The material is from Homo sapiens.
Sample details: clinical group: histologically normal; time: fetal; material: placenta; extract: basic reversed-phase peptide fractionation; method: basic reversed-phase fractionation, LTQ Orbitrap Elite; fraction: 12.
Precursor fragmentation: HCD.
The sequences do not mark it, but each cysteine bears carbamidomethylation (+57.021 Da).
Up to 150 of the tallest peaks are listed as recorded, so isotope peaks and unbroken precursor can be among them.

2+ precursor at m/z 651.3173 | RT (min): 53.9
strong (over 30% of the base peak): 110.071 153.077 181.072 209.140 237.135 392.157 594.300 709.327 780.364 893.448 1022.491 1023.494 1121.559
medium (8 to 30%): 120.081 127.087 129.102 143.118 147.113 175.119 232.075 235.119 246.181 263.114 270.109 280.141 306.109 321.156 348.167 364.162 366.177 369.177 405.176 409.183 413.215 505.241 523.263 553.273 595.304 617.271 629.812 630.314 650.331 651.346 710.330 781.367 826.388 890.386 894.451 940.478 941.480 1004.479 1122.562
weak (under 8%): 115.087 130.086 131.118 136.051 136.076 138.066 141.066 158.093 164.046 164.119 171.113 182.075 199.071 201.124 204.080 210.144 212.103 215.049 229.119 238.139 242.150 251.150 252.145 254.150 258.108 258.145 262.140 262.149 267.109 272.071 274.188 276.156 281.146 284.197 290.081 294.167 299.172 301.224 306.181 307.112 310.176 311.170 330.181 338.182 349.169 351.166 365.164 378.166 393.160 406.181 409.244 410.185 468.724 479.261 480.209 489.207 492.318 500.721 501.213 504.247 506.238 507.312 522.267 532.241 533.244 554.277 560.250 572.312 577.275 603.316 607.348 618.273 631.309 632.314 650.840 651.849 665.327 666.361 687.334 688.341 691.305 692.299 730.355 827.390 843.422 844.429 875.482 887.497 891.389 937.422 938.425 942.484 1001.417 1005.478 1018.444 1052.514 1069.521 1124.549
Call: [Carbamyl]-HVELADAGQYR (prob. 99%)
Mass error: +3.1 ppm
Taxon: Homo sapiens
Stretches of unproven order: G8-Q9
Peak identities: imm(H) 110.071, imm(Y) 136.076, a1 153.077, y1-17 158.093, y1 175.119, b1 181.072, b1 iso1 182.075, internal VE-28 201.124, internal VE 229.119, a2 252.145, internal ADA 258.108, b2 280.141, b2 iso1 281.146, y2-17 321.156, y2 338.182, b3 409.183, b3 iso1 410.185, y4-17 506.238, b4 522.267, y4 523.263, y5-17 577.275, y5 594.300, y5 iso1 595.304, y6-17 692.299, y6 709.327, y6 iso1 710.330, y7 780.364, y7 iso1 781.367, y8 893.448, y8 iso1 894.451, y9-18 1004.479, y9-18 iso1 1005.478, y9 1022.491, y9 iso1 1023.494, y10 1121.559, y10 iso1 1122.562